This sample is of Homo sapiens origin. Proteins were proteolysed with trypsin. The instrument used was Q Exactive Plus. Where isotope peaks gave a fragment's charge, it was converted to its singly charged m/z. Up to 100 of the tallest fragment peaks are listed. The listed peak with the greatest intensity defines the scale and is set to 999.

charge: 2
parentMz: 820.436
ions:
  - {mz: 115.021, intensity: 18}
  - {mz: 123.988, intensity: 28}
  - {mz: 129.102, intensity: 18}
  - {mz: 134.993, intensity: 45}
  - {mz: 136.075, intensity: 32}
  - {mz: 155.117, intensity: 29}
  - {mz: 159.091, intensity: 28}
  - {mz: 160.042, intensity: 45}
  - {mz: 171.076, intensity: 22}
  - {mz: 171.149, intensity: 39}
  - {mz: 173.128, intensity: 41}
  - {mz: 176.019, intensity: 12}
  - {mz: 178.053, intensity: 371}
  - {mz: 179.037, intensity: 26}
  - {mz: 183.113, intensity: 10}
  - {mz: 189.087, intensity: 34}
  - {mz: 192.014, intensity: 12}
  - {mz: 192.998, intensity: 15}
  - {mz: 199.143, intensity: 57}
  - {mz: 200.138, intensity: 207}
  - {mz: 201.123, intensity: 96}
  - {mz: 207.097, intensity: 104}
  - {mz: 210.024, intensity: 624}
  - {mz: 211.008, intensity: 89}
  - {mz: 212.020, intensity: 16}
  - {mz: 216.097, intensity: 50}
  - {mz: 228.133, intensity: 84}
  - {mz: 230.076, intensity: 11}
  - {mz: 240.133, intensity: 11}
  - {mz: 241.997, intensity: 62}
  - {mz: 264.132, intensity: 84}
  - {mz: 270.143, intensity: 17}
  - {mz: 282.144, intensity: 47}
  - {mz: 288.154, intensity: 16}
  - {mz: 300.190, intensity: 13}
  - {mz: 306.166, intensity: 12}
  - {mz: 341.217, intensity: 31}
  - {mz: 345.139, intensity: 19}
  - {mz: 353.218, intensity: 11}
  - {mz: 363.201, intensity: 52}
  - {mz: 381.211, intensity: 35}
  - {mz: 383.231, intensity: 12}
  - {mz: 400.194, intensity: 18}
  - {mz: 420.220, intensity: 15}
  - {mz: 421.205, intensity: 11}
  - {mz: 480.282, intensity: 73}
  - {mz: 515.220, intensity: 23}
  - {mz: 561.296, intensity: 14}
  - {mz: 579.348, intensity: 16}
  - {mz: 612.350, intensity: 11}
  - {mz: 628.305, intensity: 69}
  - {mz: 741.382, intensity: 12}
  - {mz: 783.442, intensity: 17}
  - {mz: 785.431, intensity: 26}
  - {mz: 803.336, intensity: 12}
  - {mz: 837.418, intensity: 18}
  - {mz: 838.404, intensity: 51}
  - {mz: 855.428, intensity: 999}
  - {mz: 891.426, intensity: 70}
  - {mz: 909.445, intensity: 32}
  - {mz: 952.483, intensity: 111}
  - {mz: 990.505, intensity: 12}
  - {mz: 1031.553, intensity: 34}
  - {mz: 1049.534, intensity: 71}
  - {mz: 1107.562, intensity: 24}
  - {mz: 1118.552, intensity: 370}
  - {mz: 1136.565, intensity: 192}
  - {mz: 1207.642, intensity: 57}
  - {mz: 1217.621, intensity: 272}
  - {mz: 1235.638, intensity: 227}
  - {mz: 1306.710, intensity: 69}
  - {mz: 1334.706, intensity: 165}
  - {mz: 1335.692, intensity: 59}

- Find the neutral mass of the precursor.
  Take the m/z, subtract 1.00728, multiply what remains by 2, and you get 1638.857 Da.

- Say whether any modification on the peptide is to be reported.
  The answer is no.

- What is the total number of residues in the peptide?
  15 residues in total.

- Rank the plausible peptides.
  1. NILDRQDPPSVVVTS (very strong, 99%)

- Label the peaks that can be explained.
  171.15 is int VV-CO | 173.13 is int VT-CO | 183.11 is int VT-H2O | 189.09 is y2-H2O+ | 199.14 is int VV | 200.14 is a2+ | 201.12 is int VT | 207.10 is y2+ | 228.13 is b2+ | 264.13 is int PPS-H2O | 282.14 is int PPS | 288.15 is y3-H2O+ | 300.19 is int VVT | 306.17 is y3+ | 341.22 is b3+ | 381.21 is int PPSV | 383.23 is int PSVV | 400.19 is int DRQ | 480.28 is int PPSVV | 515.22 is int DRQD | 579.35 is int PPSVVV | 612.35 is b5+ | 785.43 is y8+ | 837.42 is b7-H2O+ | 838.40 is b7-NH3+ | 855.43 is b7+ | 952.48 is b8+ | 1049.53 is b9+ | 1118.55 is b10-H2O+ | 1136.57 is b10+ | 1207.64 is a11+ | 1217.62 is b11-H2O+ | 1235.64 is b11+ | 1306.71 is a12+ | 1334.71 is b12+